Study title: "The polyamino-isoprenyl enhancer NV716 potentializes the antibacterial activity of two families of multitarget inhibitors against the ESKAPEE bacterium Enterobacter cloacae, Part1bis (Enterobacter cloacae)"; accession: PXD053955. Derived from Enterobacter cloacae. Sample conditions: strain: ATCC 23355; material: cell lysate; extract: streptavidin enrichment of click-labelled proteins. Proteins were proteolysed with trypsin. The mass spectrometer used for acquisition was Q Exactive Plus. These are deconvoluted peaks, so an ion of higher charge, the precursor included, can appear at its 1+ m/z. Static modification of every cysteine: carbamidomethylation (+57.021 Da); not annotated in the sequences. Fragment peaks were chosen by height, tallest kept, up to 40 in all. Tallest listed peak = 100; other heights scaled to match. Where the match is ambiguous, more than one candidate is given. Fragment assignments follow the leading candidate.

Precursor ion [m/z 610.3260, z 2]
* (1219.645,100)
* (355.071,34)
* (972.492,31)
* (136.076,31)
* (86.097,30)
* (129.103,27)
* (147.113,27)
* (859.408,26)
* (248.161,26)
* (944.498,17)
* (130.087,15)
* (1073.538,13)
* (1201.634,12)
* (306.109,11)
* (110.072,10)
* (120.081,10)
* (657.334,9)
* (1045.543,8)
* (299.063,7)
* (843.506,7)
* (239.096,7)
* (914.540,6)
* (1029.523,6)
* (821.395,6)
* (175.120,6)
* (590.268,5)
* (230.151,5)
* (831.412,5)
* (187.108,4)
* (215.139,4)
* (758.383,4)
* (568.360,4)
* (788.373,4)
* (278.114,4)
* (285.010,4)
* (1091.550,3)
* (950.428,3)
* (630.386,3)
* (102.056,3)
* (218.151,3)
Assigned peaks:
prec: 1219.645
b9: 972.492
Imm-Y: 136.076
Imm-L/I: 86.097
y1-H2O: 129.103
y1: 147.113
b8: 859.408
y2: 248.161
a9: 944.498
y1-NH3: 130.087
b10: 1073.538
b2: 306.109
a10: 1045.543
y8: 843.506
y9: 914.540
b5: 590.268
y2-H2O: 230.151
a8: 831.412
int(LT): 215.139
b7: 788.373
a2: 278.114
y6: 630.386
Peptide call: (+27.99)-NYAGRPTALTK
Confidence: 0.85
PTMs: formylation on the N-terminus | Formula: C53H86N16O17 | Monoisotopic mass: 1218.6357 Da | Error: +1.4 ppm | Explained intensity: 75% | Precursor neutral mass: 1218.637 Da | Residues the ladder does not order: N1-Y2, G4-R5, P6-T7